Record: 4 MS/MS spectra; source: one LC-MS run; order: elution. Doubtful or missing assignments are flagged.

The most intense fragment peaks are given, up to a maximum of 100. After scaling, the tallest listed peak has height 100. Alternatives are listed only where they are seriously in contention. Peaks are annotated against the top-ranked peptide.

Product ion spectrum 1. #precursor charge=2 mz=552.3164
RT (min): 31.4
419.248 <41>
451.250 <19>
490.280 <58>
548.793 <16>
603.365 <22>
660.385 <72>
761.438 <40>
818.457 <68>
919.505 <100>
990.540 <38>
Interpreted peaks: y9-H2O++ (451.250), y7 (761.438), y8 (818.457), y9 (919.505), y10 (990.540)
Proposed sequence: IATGGNKFPAK
Reliability: 90%
Chemical formula: C50H82N14O14
Order not fixed by the main ion series: G5-K11

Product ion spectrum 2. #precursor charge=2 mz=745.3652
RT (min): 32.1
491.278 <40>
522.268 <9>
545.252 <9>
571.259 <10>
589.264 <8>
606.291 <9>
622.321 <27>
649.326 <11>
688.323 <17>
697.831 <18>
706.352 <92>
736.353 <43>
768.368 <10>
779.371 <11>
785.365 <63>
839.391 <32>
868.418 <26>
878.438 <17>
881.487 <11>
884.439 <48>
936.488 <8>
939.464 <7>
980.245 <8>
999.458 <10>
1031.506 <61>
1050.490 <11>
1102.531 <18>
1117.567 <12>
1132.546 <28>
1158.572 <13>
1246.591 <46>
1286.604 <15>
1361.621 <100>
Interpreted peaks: b5-NH3 (589.264), b5 (606.291), b6-NH3 (688.323), prec-H2O++ (736.353), y6 (785.365), b7 (868.418), y7 (884.439), b8 (999.458), y8 (1031.506), y9 (1132.546), y10 (1246.591), y11 (1361.621)
Proposed sequence: KDNTFVYMC[+71.0371]GLK
Reliability: 90%

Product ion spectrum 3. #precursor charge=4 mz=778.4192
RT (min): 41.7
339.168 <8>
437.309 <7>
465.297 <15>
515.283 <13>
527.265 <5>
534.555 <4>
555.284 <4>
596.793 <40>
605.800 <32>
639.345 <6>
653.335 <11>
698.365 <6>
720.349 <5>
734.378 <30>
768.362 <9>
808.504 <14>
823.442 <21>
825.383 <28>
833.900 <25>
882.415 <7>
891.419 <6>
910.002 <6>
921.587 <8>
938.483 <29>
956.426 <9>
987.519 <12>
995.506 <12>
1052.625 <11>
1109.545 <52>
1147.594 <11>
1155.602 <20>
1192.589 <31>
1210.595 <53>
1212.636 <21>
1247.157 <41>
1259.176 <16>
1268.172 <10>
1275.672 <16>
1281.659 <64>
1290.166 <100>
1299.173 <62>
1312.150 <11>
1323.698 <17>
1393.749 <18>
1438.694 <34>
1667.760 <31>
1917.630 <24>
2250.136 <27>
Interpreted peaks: -
Proposed sequence: no confident match

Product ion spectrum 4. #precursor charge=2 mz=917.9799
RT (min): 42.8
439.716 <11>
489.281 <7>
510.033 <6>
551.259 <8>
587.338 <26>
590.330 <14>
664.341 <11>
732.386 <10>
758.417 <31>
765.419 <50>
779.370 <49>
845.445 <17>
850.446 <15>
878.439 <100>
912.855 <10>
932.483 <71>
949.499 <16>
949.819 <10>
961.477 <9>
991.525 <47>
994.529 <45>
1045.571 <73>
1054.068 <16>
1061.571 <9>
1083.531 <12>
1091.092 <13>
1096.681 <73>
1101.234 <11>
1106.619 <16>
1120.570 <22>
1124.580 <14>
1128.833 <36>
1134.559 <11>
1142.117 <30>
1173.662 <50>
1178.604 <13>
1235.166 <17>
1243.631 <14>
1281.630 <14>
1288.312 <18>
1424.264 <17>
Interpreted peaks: -
Proposed sequence: no confident match

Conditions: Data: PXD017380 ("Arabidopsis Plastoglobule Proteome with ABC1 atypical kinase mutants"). The sample material stems from Arabidopsis thaliana. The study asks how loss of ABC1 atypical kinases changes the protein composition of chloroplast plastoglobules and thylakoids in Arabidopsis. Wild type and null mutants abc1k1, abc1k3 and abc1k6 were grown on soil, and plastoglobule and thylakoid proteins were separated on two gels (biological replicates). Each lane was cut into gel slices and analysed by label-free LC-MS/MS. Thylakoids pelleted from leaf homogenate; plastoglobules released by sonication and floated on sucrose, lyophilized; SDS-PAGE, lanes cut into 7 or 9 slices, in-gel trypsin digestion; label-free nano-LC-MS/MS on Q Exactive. Recorded for this sample: strain: Col-0; time: 2.5 weeks growth; medium: soil, 16 hour photoperiod. Digestion of the proteins employed trypsin. MS instrument: Q Exactive.